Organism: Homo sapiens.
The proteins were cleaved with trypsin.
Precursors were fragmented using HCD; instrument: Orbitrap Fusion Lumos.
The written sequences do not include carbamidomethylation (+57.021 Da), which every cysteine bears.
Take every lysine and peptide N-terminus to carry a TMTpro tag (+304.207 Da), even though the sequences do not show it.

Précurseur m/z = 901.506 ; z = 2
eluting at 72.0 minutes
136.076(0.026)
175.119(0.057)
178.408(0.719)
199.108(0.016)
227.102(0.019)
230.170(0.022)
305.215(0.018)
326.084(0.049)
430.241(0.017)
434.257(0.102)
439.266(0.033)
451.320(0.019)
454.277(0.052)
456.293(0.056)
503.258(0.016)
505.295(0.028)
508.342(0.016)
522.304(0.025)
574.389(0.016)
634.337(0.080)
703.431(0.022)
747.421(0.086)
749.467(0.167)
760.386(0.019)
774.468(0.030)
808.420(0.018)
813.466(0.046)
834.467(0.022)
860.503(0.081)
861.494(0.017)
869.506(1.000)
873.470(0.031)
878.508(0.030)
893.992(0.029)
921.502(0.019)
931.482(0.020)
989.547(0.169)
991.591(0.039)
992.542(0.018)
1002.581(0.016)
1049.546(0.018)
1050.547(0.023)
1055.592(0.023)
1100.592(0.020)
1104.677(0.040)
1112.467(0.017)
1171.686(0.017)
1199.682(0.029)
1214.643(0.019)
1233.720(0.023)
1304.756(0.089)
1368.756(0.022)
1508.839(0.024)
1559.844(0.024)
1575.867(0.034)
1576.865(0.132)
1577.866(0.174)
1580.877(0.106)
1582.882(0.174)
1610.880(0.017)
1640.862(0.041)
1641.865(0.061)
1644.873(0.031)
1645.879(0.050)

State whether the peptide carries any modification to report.
Yes, it is modified: oxidation on M9.

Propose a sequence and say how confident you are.
EAELLEPLM(+15.99)PAIR, very strong

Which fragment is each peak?
175.119 [y1]; 456.293 [y4]; 813.466 [y7]; 1055.592 [y9]; 1368.756 [y12]; 434.257 [b1]; 505.295 [b2]; 634.337 [b3]; 747.421 [b4]; 860.503 [b5]; 989.547 [b6]; 1199.682 [b8]; 439.266 [y4-NH3]; 749.467 [y7-CH4SO]; 878.508 [y8-CH4SO]; 991.591 [y9-CH4SO]; 1104.677 [y10-CH4SO]; 1233.720 [y11-CH4SO]; 1304.756 [y12-CH4SO]; 1171.686 [a8]; 869.506 [prec-CH4SO++]; 305.215 [cleaved tag]

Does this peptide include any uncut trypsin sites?
It has none.

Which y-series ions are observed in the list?
y1, y4, y7, y9 and y12.

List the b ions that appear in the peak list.
b1, b2, b3, b4, b5, b6 and b8.

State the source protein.
Coatomer subunit beta (COPB1, P53618), residues 129 to 141.